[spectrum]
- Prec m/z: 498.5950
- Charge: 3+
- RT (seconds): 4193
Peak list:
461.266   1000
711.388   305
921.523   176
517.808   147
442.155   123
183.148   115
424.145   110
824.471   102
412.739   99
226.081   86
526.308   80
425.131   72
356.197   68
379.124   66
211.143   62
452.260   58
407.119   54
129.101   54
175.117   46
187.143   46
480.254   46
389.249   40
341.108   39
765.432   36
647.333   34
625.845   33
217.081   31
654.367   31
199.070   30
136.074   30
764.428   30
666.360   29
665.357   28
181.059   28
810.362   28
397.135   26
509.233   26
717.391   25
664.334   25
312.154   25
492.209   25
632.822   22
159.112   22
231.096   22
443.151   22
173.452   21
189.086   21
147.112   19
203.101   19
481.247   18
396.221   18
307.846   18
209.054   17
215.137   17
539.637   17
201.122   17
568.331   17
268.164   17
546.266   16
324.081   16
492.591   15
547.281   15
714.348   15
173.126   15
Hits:
* ENDTLPLGQHTLR: near certain, 99%
Formula: C63H104N20O22 | Monoisotopic mass: 1492.7634 Da | Explained intensity: 73% | Protein match: Metallo-beta-lactamase domain protein (CLOSTASPAR_05243, C0D7J6) | Location: 160-172 | Measured neutral mass: 1492.763 Da
Explained peaks: y(1) = 175.117; int LP-CO = 183.148; int TL-CO = 187.143; int DT-CO = 189.086; int DT-H2O = 199.070; int LP = 211.143; int TL = 215.137; int DT = 217.081; b(2)-H2O = 226.081; int PLG = 268.164; b(3)-H2O = 341.108; y(6)^2 = 356.197; y(3) = 389.249; int PLGQ = 396.221; y(7)^2 = 412.739; b(4)-H2O = 442.155; y(8)-H2O^2 = 452.260; y(8)^2 = 461.266; int QHTL = 480.254; parent-H2O^3 = 492.591; y(9)^2 = 517.808; y(4) = 526.308; y(10)^2 = 568.331; y(11)^2 = 625.845; y(5) = 654.367; y(6) = 711.388; y(7) = 824.471; y(8) = 921.523

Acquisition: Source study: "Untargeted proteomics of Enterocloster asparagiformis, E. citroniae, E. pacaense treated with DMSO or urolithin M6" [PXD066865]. The sample: material: cell lysate; treatment: vehicle (DMSO); time: 4 h. Digestion: trypsin. The peptides were measured on Orbitrap Fusion.